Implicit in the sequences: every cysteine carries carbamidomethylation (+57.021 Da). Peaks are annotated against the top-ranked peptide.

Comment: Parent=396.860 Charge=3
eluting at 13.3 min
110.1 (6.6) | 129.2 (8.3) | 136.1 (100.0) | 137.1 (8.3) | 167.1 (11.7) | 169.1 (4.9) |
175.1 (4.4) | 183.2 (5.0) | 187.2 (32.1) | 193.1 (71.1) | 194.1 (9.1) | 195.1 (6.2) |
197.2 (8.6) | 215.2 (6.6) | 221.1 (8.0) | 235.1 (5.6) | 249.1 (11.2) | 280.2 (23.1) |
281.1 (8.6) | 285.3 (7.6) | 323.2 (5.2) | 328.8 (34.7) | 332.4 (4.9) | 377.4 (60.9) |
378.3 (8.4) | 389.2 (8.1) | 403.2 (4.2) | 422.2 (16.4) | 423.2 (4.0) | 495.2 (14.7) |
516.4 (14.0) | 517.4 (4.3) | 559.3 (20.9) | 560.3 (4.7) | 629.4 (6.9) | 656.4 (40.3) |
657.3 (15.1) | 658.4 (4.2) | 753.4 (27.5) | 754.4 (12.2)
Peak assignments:
| m/z | ion |
|---|---|
| 175.1 | y1 +R |
| 422.2 | y3 +CS |
| 559.3 | y4 +H |
| 280.2 | y4++ |
| 656.4 | y5 +P |
| 328.8 | y5++ |
| 753.4 | y6 +P |
| 377.4 | y6++ |
| 221.1 | b2 +GY |
| 629.4 | b6 |
| 193.1 | a2 |
| 110.1 | immonium H |
| 136.1 | immonium Y |
| 423.2 | y3 isotope |
| 560.3 | y4 isotope |
| 657.3 | y5 isotope |
| 754.4 | y6 isotope |
Candidates, best first:
1) GYTLPPHCSR with an M+1 precursor | good, 85%
2) anything else | speculative, 15%
Formula: C51H78N16O15S
Bond coverage: 6 of 9

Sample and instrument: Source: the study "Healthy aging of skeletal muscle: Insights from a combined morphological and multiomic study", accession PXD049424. The specimen is from Homo sapiens. The sample: material: skeletal muscle biopsy; clinical group: healthy (no neuromuscular disorder); extract: whole tissue protein lysate, tryptic digest. Peptides were generated by digestion with trypsin. Measured on Orbitrap Fusion Lumos (HCD). Fragments were measured at unit resolution, so match them within 0.5 m/z.